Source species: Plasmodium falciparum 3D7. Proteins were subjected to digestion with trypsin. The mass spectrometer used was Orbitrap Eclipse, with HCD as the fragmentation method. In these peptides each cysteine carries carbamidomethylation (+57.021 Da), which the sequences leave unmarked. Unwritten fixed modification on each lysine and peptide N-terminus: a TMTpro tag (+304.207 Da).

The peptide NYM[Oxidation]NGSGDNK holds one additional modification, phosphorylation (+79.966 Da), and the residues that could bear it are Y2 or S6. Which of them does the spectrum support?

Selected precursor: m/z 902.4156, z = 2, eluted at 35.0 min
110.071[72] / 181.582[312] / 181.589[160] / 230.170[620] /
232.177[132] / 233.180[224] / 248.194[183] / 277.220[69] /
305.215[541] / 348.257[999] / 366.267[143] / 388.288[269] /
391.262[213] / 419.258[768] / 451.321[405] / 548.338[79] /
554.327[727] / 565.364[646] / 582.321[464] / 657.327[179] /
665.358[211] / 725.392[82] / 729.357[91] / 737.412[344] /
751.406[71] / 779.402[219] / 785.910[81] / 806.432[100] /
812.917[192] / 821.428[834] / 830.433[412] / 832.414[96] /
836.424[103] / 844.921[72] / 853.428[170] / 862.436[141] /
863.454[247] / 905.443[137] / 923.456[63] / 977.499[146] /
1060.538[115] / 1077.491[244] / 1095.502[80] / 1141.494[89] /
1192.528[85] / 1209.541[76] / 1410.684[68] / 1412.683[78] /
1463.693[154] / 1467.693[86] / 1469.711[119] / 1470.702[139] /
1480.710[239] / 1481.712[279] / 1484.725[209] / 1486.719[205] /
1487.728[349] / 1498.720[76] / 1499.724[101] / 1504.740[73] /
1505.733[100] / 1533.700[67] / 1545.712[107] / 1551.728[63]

The modification lies on S6, hence NYM[Oxidation]NGS[Phospho]GDNK. Ion evidence (b2 at 582.321 and b3 at 729.357) fits S6, not Y2.

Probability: 99%
Labelled peaks: 419.258 b1, 554.327 a2, 565.364 y2, 305.215 cleaved tag, 582.321 b2, 451.321 y1, 737.412 y4, 863.454 y6-H3PO4, 779.402 b4-CH4SO, 391.262 a1, 665.358 b3-CH4SO, 853.428 prec-H3PO4++, 977.499 y7-H3PO4, 836.424 b5-CH4SO, 806.432 y5-H3PO4, 729.357 b3, 1141.494 b8-H3PO4, 548.338 y2-NH3